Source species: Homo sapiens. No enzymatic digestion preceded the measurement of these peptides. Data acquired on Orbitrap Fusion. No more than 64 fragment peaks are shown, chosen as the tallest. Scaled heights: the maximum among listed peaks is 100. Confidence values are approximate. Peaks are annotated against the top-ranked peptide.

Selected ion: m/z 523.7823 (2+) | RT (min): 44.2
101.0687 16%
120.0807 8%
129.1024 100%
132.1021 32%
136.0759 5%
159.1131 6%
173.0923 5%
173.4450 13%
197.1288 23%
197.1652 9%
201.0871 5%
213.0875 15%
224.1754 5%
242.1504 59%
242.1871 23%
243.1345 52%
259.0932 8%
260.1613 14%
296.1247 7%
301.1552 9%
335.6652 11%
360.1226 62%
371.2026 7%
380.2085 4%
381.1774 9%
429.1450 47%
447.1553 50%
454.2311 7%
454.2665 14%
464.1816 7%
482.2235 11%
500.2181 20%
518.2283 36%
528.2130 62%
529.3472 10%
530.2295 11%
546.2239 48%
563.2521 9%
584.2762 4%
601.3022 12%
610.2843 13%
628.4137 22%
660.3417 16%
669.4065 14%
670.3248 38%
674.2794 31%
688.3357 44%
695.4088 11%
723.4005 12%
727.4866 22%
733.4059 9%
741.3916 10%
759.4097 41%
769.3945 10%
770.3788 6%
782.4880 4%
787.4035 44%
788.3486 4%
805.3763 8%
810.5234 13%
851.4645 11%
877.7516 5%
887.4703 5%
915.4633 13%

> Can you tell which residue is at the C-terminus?
Leucine or isoleucine, symbol L/I.

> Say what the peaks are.
- 132.10: y(1)
- 224.18: b(2)-H2O
- 242.15: y(2)-H2O
- 242.19: b(2)
- 243.13: y(2)-NH3
- 260.16: y(2)
- 301.16: b(5)^2
- 335.67: b(6)-H2O^2
- 360.12: int. PDM[Oxidation]
- 447.16: int. PDM[Oxidation]S
- 454.27: b(4)
- 546.22: int. PDM[Oxidation]SV
- 584.28: b(5)-NH3
- 601.30: b(5)
- 660.34: a(6)
- 670.32: b(6)-H2O
- 674.28: int. PDM[Oxidation]SVQ
- 688.34: b(6)
- 723.40: b(7)-CH4SO
- 759.41: a(7)
- 769.39: b(7)-H2O
- 770.38: b(7)-NH3
- 787.40: b(7)
- 788.35: y(7)-NH3
- 805.38: y(7)
- 851.46: b(8)-CH4SO
- 887.47: a(8)
- 915.46: b(8)

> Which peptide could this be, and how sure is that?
{"KIPDM[Oxidation]SVQL": 0.99}

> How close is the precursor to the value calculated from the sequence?
Against the calculated m/z of 523.7812, the error is +2.2 ppm.

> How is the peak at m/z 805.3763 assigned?
That's y(7) at m/z 805.3763, in other words the last 7 residues (PDMSVQL), charge 1+.

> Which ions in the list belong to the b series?
b2, b4, b5, b6, b7 and b8.